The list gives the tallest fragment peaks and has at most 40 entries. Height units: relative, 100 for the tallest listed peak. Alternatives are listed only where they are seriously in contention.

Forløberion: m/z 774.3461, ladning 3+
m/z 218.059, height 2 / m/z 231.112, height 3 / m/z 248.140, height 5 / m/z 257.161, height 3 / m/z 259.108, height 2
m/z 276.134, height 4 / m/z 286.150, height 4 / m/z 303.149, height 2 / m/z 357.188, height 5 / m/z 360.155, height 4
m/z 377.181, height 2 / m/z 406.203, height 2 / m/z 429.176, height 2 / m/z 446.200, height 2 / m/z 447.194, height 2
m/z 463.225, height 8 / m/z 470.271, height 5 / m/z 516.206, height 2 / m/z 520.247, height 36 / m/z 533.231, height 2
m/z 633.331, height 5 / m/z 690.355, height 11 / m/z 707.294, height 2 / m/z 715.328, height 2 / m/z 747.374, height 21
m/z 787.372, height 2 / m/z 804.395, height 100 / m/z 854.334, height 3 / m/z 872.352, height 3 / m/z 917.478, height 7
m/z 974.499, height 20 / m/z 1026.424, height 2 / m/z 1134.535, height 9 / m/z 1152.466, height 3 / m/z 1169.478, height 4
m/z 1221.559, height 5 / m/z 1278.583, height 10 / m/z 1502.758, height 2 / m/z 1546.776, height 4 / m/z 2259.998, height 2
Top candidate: none found
Measured neutral mass: 2320.016 Da

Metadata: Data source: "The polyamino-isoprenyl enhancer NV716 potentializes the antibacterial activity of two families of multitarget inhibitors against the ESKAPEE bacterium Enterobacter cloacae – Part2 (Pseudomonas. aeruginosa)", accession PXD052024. Species of origin: Pseudomonas aeruginosa BWHPSA046. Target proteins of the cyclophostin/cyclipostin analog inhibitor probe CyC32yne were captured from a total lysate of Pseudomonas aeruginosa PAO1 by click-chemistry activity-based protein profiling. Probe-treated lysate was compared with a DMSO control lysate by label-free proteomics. Conditions of this sample: strain: PAO1; material: total cell lysate; extract: streptavidin enrichment of desthiobiotin-clicked proteins. The proteins had been digested by trypsin. Tandem mass spectra were obtained on Q Exactive Plus. Charge deconvolution was applied to those fragments whose charge was readable.